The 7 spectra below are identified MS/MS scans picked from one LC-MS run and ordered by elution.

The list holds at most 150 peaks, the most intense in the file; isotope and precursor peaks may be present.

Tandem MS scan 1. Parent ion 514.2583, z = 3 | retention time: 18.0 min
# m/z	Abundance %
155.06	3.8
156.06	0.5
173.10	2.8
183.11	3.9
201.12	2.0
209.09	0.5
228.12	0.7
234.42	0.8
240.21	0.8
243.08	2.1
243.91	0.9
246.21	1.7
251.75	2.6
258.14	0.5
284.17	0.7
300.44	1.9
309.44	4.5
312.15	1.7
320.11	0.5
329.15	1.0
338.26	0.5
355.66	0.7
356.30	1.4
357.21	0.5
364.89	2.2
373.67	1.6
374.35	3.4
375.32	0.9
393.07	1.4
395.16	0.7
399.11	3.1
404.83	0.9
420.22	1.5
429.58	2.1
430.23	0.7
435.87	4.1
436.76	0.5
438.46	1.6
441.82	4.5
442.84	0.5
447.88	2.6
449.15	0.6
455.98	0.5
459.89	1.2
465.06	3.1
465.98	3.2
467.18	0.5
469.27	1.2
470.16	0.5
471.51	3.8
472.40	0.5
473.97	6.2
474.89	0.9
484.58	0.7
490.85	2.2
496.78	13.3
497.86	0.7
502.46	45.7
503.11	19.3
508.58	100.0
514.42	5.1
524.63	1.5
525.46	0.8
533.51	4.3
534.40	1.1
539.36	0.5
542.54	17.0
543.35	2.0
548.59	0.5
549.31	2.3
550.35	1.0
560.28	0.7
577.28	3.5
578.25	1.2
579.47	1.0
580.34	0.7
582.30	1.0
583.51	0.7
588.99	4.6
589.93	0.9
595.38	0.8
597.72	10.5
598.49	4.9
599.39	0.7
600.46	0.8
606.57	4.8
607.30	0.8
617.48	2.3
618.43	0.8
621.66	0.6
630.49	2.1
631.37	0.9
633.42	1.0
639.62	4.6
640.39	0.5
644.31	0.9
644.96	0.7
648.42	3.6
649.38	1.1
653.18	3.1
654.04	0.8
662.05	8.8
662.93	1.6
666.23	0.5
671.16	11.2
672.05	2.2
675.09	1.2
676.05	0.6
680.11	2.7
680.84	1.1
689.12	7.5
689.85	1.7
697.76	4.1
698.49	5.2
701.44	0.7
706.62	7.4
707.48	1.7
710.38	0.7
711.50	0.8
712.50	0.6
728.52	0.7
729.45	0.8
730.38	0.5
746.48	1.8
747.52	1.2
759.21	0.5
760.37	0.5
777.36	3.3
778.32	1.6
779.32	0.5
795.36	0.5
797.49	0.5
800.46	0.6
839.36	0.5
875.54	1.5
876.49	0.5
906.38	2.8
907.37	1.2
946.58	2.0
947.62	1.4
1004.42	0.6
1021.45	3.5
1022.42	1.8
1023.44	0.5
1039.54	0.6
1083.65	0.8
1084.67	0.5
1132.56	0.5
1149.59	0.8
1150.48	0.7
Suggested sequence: EAEQHAEEDKKVK
Probability correct: 0.99
Modified residues: none
Matched intensity: 54%
Backbone bonds with an ion: 8 of 12
Measured neutral mass: 1539.753 Da
Peak labels: 374.35 -> y3 | 502.46 -> y4 | 251.75 -> y4 2+ | 617.48 -> y5 | 473.97 -> y8 2+ | 542.54 -> y9 2+ | 606.57 -> y10 2+ | 671.16 -> y11 2+ | 706.62 -> y12 2+ | 201.12 -> b2 | 662.05 -> y11-H2O 2+ | 183.11 -> b2-H2O | 577.28 -> b5-H2O | 777.36 -> b7-H2O | 906.38 -> b8-H2O | 1021.45 -> b9-H2O | 173.10 -> a2 | 597.72 -> y10-H2O 2+ or y10-NH3 2+ | 508.58 -> p-H2O 3+ | 375.32 -> y3 isotope | 578.25 -> b5-H2O isotope | 618.43 -> y5 isotope | 778.32 -> b7-H2O isotope | 907.37 -> b8-H2O isotope | 1022.42 -> b9-H2O isotope

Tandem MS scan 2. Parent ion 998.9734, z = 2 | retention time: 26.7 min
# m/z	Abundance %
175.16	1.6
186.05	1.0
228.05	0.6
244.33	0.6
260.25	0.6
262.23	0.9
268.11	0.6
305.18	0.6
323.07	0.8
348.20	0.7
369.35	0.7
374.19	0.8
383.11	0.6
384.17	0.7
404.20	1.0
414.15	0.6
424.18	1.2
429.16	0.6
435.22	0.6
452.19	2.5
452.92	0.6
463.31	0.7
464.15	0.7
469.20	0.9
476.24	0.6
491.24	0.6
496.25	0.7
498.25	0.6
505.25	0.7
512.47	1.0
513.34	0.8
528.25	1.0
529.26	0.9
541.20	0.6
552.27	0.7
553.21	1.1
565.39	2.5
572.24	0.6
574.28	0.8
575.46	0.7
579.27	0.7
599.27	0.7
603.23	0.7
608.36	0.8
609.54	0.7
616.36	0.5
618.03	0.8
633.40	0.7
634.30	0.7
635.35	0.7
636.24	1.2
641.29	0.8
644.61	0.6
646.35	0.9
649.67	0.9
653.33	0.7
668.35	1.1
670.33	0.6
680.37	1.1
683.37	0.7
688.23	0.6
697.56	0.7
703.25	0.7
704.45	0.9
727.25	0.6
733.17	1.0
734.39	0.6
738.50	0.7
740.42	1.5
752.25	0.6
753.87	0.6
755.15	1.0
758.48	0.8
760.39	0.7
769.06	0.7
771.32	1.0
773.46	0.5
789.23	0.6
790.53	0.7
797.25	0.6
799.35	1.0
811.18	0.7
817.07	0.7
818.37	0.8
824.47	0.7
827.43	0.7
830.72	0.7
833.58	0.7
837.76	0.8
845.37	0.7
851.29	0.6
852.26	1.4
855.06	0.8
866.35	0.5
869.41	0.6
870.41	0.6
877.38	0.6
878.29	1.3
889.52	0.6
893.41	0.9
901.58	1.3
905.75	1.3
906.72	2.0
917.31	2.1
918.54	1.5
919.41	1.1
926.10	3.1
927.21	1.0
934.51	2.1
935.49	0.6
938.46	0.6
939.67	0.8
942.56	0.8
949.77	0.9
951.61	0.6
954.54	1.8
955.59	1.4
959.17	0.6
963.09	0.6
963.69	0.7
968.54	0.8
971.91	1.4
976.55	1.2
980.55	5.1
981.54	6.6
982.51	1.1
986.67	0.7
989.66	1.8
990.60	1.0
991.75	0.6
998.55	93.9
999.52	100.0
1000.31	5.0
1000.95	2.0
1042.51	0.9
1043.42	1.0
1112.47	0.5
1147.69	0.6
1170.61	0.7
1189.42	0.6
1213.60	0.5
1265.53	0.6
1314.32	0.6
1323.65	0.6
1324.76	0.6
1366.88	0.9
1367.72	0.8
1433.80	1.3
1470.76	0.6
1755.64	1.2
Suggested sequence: GQHEIDFKHDDALSAADK
Probability correct: 0.99
Modified residues: none
Matched intensity: 6%
Backbone bonds with an ion: 12 of 17
Measured neutral mass: 1995.932 Da
Peak labels: 262.23 -> y2 | 404.20 -> y4 | 491.24 -> y5 | 790.53 -> y8 | 1042.51 -> y10 | 1170.61 -> y11 | 906.72 -> y16 2+ | 186.05 -> b2 | 323.07 -> b3 | 452.19 -> b4 | 565.39 -> b5 | 680.37 -> b6 | 827.43 -> b7 | 926.10 -> b17 2+ | 305.18 -> b3-H2O | 435.22 -> b4-NH3 | 938.46 -> b8-NH3

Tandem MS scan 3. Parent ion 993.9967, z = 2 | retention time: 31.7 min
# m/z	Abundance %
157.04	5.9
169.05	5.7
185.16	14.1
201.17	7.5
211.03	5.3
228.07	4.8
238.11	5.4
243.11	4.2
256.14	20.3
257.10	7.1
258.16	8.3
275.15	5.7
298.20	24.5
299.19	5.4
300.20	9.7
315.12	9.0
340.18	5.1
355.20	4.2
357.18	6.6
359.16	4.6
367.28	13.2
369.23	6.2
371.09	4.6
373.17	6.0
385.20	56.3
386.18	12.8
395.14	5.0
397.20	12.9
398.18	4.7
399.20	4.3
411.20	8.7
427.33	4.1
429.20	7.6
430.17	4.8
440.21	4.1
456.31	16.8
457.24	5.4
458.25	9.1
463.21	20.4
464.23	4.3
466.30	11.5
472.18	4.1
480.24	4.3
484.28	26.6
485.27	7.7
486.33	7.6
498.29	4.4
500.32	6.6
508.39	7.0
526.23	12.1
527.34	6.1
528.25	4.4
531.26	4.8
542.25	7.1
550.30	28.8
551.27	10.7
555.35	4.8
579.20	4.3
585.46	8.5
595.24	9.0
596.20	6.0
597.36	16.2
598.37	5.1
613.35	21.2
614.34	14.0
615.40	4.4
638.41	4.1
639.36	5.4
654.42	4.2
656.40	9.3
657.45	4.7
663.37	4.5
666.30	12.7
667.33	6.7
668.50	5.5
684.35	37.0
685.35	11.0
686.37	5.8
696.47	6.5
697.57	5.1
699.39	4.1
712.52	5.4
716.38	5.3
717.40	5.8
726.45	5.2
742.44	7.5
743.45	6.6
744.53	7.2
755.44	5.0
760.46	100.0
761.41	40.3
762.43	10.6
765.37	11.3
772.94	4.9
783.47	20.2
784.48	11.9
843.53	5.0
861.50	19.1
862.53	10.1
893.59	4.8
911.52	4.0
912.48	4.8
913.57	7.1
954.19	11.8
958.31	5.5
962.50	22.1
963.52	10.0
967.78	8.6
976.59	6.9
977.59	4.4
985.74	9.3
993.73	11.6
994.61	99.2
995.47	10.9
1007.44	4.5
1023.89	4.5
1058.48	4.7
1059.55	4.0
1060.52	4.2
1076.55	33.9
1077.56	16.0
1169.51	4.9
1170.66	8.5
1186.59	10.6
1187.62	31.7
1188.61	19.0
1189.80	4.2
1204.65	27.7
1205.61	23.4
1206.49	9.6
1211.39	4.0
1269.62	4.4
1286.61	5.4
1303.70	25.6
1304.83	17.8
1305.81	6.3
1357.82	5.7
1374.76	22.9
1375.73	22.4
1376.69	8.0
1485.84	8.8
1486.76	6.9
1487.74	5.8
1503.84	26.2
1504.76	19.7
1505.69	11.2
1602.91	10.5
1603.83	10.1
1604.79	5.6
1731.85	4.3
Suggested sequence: SPAEVEAVQNTTPLSGMQK
Probability correct: 0.99
Modified residues: none
Matched intensity: 58%
Backbone bonds with an ion: 15 of 18
Measured neutral mass: 1985.979 Da
Peak labels: 275.15 -> y2 | 463.21 -> y4 | 550.30 -> y5 | 663.37 -> y6 | 760.46 -> y7 | 861.50 -> y8 | 962.50 -> y9 | 1076.55 -> y10 | 1204.65 -> y11 | 1303.70 -> y12 | 1374.76 -> y13 | 1503.84 -> y14 | 1602.91 -> y15 | 1731.85 -> y16 | 185.16 -> b2 | 256.14 -> b3 | 385.20 -> b4 | 484.28 -> b5 | 613.35 -> b6 | 684.35 -> b7 | 783.47 -> b8 | 911.52 -> b9 | 258.16 -> y2-NH3 | 742.44 -> y7-H2O | 843.53 -> y8-H2O | 1058.48 -> y10-H2O | 1186.59 -> y11-H2O | 1187.62 -> y11-NH3 | 238.11 -> b3-H2O | 367.28 -> b4-H2O | 466.30 -> b5-H2O | 595.24 -> b6-H2O | 666.30 -> b7-H2O | 765.37 -> b8-H2O | 1007.44 -> b10-H2O | 157.04 -> a2 | 228.07 -> a3 | 357.18 -> a4 | 456.31 -> a5 | 656.40 -> a7 | 755.44 -> a8 | 386.18 -> b4 isotope | 464.23 -> y4 isotope | 485.27 -> b5 isotope | 551.27 -> y5 isotope | 685.35 -> b7 isotope | 761.41 -> y7 isotope | 784.48 -> b8 isotope | 862.53 -> y8 isotope | 963.52 -> y9 isotope | 1077.56 -> y10 isotope | 1188.61 -> y11-NH3 isotope | 1205.61 -> y11 isotope | 1304.83 -> y12 isotope | 1375.73 -> y13 isotope | 1504.76 -> y14 isotope | 1603.83 -> y15 isotope

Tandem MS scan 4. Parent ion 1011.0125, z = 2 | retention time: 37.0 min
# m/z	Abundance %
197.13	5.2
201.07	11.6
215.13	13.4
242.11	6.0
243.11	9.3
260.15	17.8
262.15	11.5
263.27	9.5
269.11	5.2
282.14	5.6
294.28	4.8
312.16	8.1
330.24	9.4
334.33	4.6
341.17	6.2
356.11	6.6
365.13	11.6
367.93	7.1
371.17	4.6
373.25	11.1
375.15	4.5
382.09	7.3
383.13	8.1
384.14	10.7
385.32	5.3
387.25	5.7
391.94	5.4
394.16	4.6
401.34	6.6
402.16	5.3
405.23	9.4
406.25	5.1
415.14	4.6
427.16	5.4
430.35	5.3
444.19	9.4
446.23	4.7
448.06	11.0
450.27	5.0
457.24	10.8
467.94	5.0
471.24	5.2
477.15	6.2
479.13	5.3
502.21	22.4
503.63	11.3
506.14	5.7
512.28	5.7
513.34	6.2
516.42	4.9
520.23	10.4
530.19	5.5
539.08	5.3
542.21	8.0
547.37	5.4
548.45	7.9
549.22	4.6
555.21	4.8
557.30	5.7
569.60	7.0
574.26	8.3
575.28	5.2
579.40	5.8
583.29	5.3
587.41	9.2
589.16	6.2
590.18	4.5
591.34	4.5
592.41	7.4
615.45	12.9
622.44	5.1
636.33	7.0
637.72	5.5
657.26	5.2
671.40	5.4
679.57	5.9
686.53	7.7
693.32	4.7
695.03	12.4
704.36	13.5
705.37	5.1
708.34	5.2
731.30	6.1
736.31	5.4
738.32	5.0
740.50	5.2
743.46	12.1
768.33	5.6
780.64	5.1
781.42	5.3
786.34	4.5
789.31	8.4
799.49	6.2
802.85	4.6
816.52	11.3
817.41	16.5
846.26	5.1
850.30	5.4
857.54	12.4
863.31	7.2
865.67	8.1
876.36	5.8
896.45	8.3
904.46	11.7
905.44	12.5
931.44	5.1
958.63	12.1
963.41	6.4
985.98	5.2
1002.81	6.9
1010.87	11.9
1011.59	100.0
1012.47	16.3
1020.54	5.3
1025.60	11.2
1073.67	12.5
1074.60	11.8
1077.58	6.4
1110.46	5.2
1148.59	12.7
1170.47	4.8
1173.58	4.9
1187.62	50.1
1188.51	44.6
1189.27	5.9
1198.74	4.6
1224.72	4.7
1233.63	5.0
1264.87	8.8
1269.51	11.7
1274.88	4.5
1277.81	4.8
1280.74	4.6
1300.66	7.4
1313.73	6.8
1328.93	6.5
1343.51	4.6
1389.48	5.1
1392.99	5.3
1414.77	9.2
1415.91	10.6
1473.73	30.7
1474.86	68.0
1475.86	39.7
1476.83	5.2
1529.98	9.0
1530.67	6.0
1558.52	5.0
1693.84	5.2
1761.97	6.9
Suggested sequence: ELSYNNINDTNGALEILK
Probability correct: 0.98
Modified residues: none
Matched intensity: 23%
Backbone bonds with an ion: 14 of 17
Measured neutral mass: 2020.010 Da
Peak labels: 260.15 -> y2 | 373.25 -> y3 | 502.21 -> y4 | 615.45 -> y5 | 686.53 -> y6 | 743.46 -> y7 | 857.54 -> y8 | 958.63 -> y9 | 1073.67 -> y10 | 1187.62 -> y11 | 1300.66 -> y12 | 1414.77 -> y13 | 243.11 -> b2 | 330.24 -> b3 | 242.11 -> y2-H2O | 312.16 -> b3-H2O | 704.36 -> b6-NH3 | 817.41 -> b7-NH3 | 931.44 -> b8-NH3 | 215.13 -> a2 | 693.32 -> a6 | 705.37 -> b6-NH3 isotope | 1188.51 -> y11 isotope

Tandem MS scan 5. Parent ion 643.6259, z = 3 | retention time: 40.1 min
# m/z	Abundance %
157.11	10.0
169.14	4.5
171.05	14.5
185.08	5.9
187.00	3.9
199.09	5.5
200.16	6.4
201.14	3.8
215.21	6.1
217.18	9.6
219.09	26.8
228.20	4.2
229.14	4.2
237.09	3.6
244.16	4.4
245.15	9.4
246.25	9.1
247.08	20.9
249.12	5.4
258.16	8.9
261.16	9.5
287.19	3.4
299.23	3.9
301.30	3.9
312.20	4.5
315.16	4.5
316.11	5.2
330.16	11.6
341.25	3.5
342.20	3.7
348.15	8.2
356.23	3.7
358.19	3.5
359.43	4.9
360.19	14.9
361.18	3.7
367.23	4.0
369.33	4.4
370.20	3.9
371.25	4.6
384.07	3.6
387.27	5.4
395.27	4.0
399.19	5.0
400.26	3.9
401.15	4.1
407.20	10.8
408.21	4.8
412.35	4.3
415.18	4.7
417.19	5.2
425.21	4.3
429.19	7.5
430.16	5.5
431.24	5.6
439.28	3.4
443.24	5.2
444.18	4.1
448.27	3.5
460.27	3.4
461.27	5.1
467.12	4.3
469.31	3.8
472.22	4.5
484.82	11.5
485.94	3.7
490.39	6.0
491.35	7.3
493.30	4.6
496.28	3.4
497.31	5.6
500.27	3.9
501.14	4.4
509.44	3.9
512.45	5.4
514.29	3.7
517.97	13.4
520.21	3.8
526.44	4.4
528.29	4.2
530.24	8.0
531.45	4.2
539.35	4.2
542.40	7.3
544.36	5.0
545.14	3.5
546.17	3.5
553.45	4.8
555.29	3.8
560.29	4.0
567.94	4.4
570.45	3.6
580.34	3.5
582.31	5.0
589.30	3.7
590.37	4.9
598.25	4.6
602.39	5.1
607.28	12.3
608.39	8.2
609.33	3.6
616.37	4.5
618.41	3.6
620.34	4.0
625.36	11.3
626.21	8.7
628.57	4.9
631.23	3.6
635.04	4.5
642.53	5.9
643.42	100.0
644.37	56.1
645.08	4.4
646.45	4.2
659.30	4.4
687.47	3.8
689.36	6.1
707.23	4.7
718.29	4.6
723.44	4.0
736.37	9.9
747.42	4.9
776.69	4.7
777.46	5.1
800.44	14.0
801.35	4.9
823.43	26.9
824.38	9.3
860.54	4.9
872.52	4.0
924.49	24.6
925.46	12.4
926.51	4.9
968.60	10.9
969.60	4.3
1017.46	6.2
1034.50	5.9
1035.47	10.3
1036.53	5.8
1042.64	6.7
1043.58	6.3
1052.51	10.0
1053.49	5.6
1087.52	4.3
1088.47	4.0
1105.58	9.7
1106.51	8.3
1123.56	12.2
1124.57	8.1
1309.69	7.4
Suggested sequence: DMIMESVAQTSESLMEK
Probability correct: 0.99
Modified residues: none
Matched intensity: 22%
Backbone bonds with an ion: 12 of 16
Measured neutral mass: 1927.856 Da
Peak labels: 407.20 -> y3 | 520.21 -> y4 | 607.28 -> y5 | 736.37 -> y6 | 823.43 -> y7 | 924.49 -> y8 | 1052.51 -> y9 | 1123.56 -> y10 | 1309.69 -> y12 | 247.08 -> b2 | 360.19 -> b3 | 620.34 -> b5 | 707.23 -> b6 | 439.28 -> b8 2+ | 589.30 -> y5-H2O | 342.20 -> b3-H2O | 219.09 -> a2 | 361.18 -> b3 isotope | 824.38 -> y7 isotope | 925.46 -> y8 isotope | 1053.49 -> y9 isotope | 1124.57 -> y10 isotope

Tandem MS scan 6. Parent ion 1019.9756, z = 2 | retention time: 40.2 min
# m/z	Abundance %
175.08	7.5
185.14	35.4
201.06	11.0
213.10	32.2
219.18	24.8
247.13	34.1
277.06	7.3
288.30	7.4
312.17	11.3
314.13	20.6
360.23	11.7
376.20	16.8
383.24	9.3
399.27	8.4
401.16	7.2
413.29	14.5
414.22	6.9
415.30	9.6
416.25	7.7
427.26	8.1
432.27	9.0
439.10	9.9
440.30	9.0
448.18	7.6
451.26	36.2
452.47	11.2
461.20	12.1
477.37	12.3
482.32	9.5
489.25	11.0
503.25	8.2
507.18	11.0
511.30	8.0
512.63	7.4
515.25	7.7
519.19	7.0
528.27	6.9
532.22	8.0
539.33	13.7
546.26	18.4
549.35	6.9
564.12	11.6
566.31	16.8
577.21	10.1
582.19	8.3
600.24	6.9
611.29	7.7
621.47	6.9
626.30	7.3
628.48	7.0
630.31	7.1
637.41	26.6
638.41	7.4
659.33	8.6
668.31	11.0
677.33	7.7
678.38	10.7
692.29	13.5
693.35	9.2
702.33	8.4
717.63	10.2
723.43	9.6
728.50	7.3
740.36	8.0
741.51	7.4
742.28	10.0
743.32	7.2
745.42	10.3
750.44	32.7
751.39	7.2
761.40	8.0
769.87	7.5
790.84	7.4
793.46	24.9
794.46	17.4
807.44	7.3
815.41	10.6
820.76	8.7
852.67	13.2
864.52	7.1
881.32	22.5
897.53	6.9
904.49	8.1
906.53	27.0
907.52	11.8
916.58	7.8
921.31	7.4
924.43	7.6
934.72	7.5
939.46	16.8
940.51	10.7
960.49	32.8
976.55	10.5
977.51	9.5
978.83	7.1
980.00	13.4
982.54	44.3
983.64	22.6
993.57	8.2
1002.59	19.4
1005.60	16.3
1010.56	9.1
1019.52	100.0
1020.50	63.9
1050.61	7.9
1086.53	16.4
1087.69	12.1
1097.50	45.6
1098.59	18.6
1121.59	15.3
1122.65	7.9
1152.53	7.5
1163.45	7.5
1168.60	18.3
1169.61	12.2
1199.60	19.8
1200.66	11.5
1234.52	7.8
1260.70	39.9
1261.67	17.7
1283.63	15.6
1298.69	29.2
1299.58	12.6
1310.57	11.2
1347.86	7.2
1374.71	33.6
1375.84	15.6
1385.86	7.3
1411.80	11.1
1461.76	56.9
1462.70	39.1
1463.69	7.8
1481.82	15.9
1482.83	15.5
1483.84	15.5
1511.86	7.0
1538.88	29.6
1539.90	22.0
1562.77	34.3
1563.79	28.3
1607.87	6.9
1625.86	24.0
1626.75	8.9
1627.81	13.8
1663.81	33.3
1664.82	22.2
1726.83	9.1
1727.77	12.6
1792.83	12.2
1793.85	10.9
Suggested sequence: VFETTSNYDTMIADYLR
Probability correct: 0.99
Modified residues: none
Matched intensity: 32%
Backbone bonds with an ion: 14 of 16
Measured neutral mass: 2037.937 Da
Peak labels: 175.08 -> y1 | 288.30 -> y2 | 451.26 -> y3 | 566.31 -> y4 | 637.41 -> y5 | 750.44 -> y6 | 982.54 -> y8 | 1097.50 -> y9 | 1260.70 -> y10 | 1374.71 -> y11 | 1461.76 -> y12 | 1562.77 -> y13 | 1663.81 -> y14 | 1792.83 -> y15 | 247.13 -> b2 | 376.20 -> b3 | 477.37 -> b4 | 864.52 -> y7-NH3 | 761.40 -> b7-H2O | 924.43 -> b8-H2O | 219.18 -> a2 | 638.41 -> y5 isotope | 983.64 -> y8 isotope | 1098.59 -> y9 isotope | 1261.67 -> y10 isotope | 1375.84 -> y11 isotope | 1462.70 -> y12 isotope | 1563.79 -> y13 isotope | 1664.82 -> y14 isotope | 1793.85 -> y15 isotope

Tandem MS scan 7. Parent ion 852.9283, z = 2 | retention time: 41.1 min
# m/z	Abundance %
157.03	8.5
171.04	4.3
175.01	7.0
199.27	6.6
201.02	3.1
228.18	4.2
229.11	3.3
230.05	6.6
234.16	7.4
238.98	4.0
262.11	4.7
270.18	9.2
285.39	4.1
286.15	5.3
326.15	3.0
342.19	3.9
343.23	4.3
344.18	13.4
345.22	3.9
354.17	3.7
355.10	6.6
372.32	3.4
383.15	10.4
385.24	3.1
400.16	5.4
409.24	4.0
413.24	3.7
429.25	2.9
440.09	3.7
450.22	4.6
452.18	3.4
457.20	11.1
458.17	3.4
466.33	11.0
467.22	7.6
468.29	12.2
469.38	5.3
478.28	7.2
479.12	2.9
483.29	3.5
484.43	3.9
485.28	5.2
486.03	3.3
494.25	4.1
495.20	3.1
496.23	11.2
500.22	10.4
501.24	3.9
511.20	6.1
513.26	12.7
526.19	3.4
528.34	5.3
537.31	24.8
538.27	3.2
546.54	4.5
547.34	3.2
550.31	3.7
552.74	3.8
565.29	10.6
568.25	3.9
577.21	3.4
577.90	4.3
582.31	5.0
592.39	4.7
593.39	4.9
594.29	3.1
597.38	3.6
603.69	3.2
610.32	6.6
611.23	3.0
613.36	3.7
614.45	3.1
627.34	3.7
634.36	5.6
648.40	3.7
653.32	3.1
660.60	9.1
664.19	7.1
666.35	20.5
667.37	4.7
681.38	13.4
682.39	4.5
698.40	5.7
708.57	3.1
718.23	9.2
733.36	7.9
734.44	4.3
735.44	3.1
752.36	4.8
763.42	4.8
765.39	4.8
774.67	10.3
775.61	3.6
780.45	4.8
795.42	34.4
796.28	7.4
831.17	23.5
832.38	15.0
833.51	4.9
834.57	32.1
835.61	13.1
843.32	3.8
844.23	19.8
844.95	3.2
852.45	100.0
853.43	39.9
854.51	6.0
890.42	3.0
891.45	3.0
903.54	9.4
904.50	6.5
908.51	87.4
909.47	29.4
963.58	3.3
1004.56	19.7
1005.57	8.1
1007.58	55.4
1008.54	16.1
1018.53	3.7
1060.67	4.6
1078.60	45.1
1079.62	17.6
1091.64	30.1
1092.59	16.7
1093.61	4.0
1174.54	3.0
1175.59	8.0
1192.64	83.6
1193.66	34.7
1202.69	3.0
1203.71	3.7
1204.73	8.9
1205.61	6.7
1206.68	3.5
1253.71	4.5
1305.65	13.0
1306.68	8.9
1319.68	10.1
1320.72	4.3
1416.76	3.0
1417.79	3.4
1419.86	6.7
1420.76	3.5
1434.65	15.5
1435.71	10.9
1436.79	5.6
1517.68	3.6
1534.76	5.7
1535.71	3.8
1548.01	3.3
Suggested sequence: GLDNLNAVLEEAGFSR
Probability correct: 0.99
Modified residues: none
Matched intensity: 45%
Backbone bonds with an ion: 14 of 15
Measured neutral mass: 1703.842 Da
Peak labels: 175.01 -> y1 | 262.11 -> y2 | 409.24 -> y3 | 466.33 -> y4 | 537.31 -> y5 | 666.35 -> y6 | 795.42 -> y7 | 908.51 -> y8 | 1007.58 -> y9 | 1078.60 -> y10 | 1192.64 -> y11 | 1305.65 -> y12 | 1419.86 -> y13 | 1534.76 -> y14 | 286.15 -> b3 | 400.16 -> b4 | 513.26 -> b5 | 627.34 -> b6 | 698.40 -> b7 | 648.40 -> y6-H2O | 891.45 -> y8-NH3 | 1060.67 -> y10-H2O | 1175.59 -> y11-NH3 | 383.15 -> b4-NH3 | 496.23 -> b5-NH3 | 610.32 -> b6-NH3 | 681.38 -> b7-NH3 | 780.45 -> b8-NH3 | 372.32 -> a4 | 485.28 -> a5 | 844.23 -> p-H2O 2+ | 538.27 -> y5 isotope | 611.23 -> b6-NH3 isotope | 667.37 -> y6 isotope | 682.39 -> b7-NH3 isotope | 796.28 -> y7 isotope | 909.47 -> y8 isotope | 1008.54 -> y9 isotope | 1079.62 -> y10 isotope | 1193.66 -> y11 isotope | 1306.68 -> y12 isotope | 1420.76 -> y13 isotope | 1535.71 -> y14 isotope

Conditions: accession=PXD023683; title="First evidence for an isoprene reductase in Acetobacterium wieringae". The sample: organism: enrichment culture (Acetobacterium wieringae and Comamonas sp.); material: cells; medium: H2/bicarbonate minimal medium; treatment: isoprene; time: 10 days. Peptides were generated by digestion with trypsin. These are HCD spectra acquired on Orbitrap Fusion Lumos. The fragment scans are low resolution (about ±0.5 m/z).